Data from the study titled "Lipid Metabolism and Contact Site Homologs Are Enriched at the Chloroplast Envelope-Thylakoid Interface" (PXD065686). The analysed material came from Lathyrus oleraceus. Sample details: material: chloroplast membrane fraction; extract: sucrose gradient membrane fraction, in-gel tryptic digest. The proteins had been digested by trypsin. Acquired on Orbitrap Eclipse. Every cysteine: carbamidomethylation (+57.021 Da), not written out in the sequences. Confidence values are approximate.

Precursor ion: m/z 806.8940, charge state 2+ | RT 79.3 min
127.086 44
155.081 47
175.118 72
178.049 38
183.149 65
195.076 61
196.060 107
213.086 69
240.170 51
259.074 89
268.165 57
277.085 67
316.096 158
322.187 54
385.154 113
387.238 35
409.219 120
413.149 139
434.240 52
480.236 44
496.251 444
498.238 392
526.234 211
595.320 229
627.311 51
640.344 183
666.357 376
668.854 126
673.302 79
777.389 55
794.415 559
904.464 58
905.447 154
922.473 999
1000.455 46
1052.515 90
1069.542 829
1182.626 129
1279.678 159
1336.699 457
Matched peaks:
* 175.118 = y1 +R
* 322.187 = y2 +F
* 409.219 = y3 +S
* 496.251 = y4 +S
* 595.320 = y5 +V
* 666.357 = y6 +A
* 794.415 = y7 +Q
* 922.473 = y8 +Q
* 1069.542 = y9 +F
* 1182.626 = y10 +L
* 1279.678 = y11 +P
* 640.344 = y11²⁺
* 1336.699 = y12 +G
* 668.854 = y12²⁺
* 277.085 = b2 +EM[Oxidation]
* 777.389 = y7-NH3
* 904.464 = y8-H2O
* 905.447 = y8-NH3
* 1052.515 = y9-NH3
* 213.086 = b2-CH4SO
* 259.074 = b2-H2O
* 316.096 = b3-H2O
* 413.149 = b4-H2O
* 526.234 = b5-H2O
* 627.311 = b6-CH4SO
* 673.302 = b6-H2O
* 1000.455 = b9-H2O
* 127.086 = int. GP-CO
* 155.081 = int. GP
* 268.165 = int. GPL
Likeliest peptide: EM[Oxidation]GPLFQQAVSSFR, secure, 99%
Modifications: oxidation on M2
Chemical formula: C71H109N19O22S
Monoisotopic mass: 1611.7715 Da
Precursor error: +1.2 ppm
Explained intensity: 87%
Cleavages seen: 12 of 13
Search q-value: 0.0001
Source protein: PsbP domain-containing protein 5 (KIW84_050957, A0A9D5AFB2)
Protein positions: 441-454
Organism: Pisum sativum
Measured neutral mass: 1611.773 Da